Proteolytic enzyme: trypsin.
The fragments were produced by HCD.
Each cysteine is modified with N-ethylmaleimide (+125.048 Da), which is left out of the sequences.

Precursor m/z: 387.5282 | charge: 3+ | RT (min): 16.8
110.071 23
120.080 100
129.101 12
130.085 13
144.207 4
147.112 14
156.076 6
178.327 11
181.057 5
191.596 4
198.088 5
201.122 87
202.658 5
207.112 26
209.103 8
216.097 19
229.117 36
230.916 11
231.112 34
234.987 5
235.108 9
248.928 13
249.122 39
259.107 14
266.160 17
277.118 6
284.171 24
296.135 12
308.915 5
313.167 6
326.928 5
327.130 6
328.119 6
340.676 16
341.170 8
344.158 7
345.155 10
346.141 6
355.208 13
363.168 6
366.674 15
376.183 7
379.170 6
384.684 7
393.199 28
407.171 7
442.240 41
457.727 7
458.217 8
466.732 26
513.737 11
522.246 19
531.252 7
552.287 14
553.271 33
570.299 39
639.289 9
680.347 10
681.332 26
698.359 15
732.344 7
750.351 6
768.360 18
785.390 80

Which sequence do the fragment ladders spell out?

With a charge of 3+, the precursor at m/z 387.5282 amounts to 1159.563 Da as a neutral molecule.

With water plus a proton (19.018) as the starting point, the y ladder from the C-terminus reads:
y1 147.112: +128.094 = K
y2 284.171: +137.059 = H
y3 355.208: +71.037 = A
y4 442.240: +87.032 = S
y5 570.299: +128.059 = Q
y6 698.359: +128.060 = Q
y7 785.390: +87.031 = S
Step from the last y ion to MH+: 375.18 = unidentified residues

Start at 1.007 (a proton) and follow the b series from the N-terminus:
b2 229.117: +228.110 = possibly D + L/I, or E + V, or M + P (order not shown)
b3 376.183: +147.066 = F

From these steps alone: {228.110}FSQQSAHK.

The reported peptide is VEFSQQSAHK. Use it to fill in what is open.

Gap 228.110 -> VE (228.111)
The whole peptide comes to 1159.562 Da, against 1159.563 measured.

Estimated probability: 99%
Peak assignments: 110.07 is imm(H) | 120.08 is imm(F) | 129.10 is y1-18 | 130.09 is y1-17 | 147.11 is y1 | 198.09 is internal SQ-18 | 201.12 is a2 | 207.11 is internal FS-28 | 209.10 is internal AH | 216.10 is internal SQ | 229.12 is b2 | 235.11 is internal FS | 249.12 is internal EF-28 | 259.11 is internal EF-18 | 266.16 is y2-18 | 277.12 is internal EF | 284.17 is y2 | 296.14 is internal SAH | 340.68 is y6-18(2+) | 341.17 is y6-17(2+) | 344.16 is internal SQQ | 345.16 is internal FSQ-18 | 355.21 is y3 | 363.17 is internal FSQ | 376.18 is b3 | 384.68 is y7-17(2+) | 393.20 is y7(2+) | 442.24 is y4 | 457.73 is y8-18(2+) | 458.22 is y8-17(2+) | 466.73 is y8(2+) | 522.25 is y9-18(2+) | 531.25 is y9(2+) | 552.29 is y5-18 | 553.27 is y5-17 | 570.30 is y5 | 680.35 is y6-18 | 681.33 is y6-17 | 698.36 is y6 | 768.36 is y7-17 | 785.39 is y7